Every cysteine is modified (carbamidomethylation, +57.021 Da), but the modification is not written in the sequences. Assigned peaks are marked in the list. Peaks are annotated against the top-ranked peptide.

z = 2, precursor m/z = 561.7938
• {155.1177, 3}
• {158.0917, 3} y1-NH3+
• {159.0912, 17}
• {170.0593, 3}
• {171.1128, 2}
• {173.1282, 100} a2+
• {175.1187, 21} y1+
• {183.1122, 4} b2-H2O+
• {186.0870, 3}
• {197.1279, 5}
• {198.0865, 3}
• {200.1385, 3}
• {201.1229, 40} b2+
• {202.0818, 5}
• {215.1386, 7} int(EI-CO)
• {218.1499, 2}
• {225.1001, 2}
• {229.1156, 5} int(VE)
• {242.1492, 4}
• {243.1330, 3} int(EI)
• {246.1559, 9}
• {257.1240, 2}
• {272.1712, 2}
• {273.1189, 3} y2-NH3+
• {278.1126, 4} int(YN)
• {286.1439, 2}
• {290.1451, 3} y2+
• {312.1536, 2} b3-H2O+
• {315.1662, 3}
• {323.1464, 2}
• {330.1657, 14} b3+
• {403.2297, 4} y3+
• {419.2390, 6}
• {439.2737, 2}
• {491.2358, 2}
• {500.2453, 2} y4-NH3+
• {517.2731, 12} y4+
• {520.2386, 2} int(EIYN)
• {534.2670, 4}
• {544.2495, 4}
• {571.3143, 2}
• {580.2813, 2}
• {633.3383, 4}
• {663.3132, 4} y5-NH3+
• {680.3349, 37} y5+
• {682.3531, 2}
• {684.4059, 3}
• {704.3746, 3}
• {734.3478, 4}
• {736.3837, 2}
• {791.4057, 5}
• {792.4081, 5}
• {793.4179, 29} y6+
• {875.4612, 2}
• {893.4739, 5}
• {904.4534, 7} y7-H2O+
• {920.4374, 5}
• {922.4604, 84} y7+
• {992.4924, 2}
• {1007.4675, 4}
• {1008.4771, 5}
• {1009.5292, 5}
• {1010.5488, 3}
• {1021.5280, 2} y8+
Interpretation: TVEIYNIDR - 99%
Theoretical neutral mass: 1121.5717 Da | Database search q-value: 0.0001 | Neutral mass: 1121.573 Da | Stretches of unproven order: none
Probably co-isolated: LSESAVDFPR (2+), giving y2+ 272.1712, y3+ 419.2390, y4+ 534.2670, y5+ 633.3383, y6+ 704.3746, y7+ 791.4057

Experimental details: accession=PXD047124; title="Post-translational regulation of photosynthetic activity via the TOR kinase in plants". The biological material was derived from Nicotiana benthamiana. The sample: material: leaf; treatment: biotin labelling; time: 2 h; extract: streptavidin enrichment of biotinylated proteins. Protein digestion was performed with trypsin. Setup: Q Exactive, HCD.